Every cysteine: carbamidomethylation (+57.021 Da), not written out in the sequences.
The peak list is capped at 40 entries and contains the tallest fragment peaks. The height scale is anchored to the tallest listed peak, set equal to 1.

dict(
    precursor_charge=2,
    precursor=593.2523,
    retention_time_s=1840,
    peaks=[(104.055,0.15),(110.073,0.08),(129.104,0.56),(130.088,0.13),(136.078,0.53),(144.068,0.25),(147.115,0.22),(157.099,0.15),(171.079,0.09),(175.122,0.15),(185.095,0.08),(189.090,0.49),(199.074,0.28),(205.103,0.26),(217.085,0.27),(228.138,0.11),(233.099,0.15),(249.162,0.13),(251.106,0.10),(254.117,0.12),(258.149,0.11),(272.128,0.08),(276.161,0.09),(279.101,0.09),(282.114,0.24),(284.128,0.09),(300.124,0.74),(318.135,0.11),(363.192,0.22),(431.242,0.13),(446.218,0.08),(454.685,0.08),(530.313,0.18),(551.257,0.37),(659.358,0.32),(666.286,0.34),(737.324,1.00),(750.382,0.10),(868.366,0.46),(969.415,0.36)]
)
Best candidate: DTTMADGMSEK (0.99)
Formula: C45H76N12O21S2
Calculated monoisotopic mass: 1184.4689 Da
Mass error: +17.8 ppm
Matched intensity: 66%
Bonds covered: 8 of 10
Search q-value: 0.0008
Protein's organism: Brochothrix thermosphacta
Observed mass: 1184.490 Da
Order taken from the database: D1-T2, G7-M8
Identified fragments: 104.06 is immonium M | 129.10 is y(1)-H2O | 130.09 is y(1)-NH3 | 147.12 is y(1) | 189.09 is a(2) | 199.07 is b(2)-H2O | 205.10 is int TM-CO | 217.09 is b(2) | 233.10 is int TM | 258.15 is y(2)-H2O | 276.16 is y(2) | 300.12 is b(3)-H2O | 318.14 is b(3) | 363.19 is y(3) | 551.26 is y(5) | 666.29 is y(6) | 737.32 is y(7) | 868.37 is y(8) | 969.42 is y(9)

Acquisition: Proteins were subjected to digestion with trypsin. These are HCD spectra acquired on Q Exactive HF-X.